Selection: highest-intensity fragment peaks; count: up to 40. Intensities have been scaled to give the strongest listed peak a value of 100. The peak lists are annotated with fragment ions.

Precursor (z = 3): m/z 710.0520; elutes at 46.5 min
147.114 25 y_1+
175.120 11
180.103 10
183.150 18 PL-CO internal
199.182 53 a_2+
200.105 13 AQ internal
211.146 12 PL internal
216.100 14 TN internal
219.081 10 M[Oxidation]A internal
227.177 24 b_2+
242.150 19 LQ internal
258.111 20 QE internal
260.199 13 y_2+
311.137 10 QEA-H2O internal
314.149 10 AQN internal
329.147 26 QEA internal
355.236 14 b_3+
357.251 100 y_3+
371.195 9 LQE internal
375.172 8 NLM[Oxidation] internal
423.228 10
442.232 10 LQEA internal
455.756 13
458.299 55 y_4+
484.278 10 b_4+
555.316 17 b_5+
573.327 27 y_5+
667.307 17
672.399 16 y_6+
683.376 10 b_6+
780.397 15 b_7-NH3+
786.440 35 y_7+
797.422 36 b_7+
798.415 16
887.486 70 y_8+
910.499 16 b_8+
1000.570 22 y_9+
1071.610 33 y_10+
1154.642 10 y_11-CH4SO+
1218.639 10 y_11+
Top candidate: ILQEAQNLM[Oxidation]ALTNVDTPLK
Chance of being right: 99%
Formula: C92H158N24O31S | Precursor mass error: +4.5 ppm | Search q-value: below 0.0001 | Protein match: Cell division cycle 5-like protein (CDC5L, Q99459) | Residues: 362-380 | Precursor neutral mass: 2127.134 Da | Stretches of unproven order: none

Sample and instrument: The sample under study is from Homo sapiens. Conditions of this sample: strain: Flp-In T-REx HEK293; material: cell lysate; genotype: stable expression of EGFP-CALCOCO1; treatment: bait: EGFP-CALCOCO1; extract: GFP immunoprecipitate. Digestion enzyme: trypsin. Precursors were fragmented using HCD; instrument: Q Exactive.